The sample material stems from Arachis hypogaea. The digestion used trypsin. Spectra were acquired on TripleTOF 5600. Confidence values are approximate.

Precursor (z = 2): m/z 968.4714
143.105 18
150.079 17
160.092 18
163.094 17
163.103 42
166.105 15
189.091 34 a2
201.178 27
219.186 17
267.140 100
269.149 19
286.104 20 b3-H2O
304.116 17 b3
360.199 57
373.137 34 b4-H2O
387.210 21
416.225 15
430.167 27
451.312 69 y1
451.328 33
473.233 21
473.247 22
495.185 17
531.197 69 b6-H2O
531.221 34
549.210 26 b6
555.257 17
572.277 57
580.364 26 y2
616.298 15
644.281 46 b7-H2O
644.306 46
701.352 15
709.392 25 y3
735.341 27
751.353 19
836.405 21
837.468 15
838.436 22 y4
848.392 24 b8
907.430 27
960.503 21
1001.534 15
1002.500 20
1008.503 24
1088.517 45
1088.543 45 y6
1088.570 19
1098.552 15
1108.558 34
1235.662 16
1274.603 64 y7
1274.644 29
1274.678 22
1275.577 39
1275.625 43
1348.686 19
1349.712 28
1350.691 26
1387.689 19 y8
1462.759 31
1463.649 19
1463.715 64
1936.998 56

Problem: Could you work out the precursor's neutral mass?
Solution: 1934.928 Da, where the mass equals 2 times (m/z − 1.00728).

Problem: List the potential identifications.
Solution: [+42.0106]-SSSSGTIWSYEEEK[+304.2054] (near certain)